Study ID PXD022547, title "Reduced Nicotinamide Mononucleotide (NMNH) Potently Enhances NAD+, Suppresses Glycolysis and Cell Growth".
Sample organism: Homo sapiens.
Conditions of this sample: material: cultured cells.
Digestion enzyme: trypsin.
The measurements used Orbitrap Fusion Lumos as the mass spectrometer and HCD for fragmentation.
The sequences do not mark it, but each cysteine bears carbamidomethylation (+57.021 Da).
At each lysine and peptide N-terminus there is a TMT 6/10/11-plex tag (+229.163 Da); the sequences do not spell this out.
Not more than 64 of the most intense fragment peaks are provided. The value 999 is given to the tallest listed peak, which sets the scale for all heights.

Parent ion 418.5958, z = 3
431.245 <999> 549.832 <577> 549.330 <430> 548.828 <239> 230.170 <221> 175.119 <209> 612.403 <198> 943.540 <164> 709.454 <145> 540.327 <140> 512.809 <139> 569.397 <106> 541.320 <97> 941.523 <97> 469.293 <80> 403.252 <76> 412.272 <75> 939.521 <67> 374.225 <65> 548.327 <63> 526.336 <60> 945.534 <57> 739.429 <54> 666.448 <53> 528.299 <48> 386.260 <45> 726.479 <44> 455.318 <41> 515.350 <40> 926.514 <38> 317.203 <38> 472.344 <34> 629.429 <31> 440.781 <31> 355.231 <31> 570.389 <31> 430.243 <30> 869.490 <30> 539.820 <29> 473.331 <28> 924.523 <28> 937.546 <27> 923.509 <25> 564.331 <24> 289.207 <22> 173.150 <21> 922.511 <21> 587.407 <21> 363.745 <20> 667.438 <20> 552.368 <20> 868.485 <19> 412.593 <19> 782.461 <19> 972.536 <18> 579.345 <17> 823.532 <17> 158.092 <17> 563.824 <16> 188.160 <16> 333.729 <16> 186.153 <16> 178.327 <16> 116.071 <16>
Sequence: SGGPPPKR
Conf.: very high, 99%
PTMs: only the fixed ones
Chemical formula: C50[13C]8H98N14[15N]2O14
Monoisotopic mass: 1252.7658 Da
Precursor error: -0.1 ppm
Cleavages seen: 6 of 7
Neutral mass: 1252.766 Da
Order taken from the database: P6-K7
Annotated peaks:
| m/z | ion |
|---|---|
| 158.092 | y_1-NH3 |
| 175.119 | y_1 |
| 230.170 | whole tag |
| 289.207 | a_1 |
| 317.203 | b_1 |
| 355.231 | y_4-NH3^2 |
| 363.745 | y_4^2 |
| 374.225 | b_2 |
| 403.252 | a_3 |
| 412.272 | y_5^2 |
| 412.593 | precursor-H2O^3 |
| 431.245 | b_3 |
| 440.781 | y_6^2 |
| 455.318 | internal PK |
| 469.293 | y_7^2 |
| 515.350 | y_2-NH3 |
| 528.299 | b_4 |
| 552.368 | internal PPK |
| 612.403 | y_3-NH3 |
| 629.429 | y_3 |
| 709.454 | y_4-NH3 |
| 726.479 | y_4 |
| 823.532 | y_5 |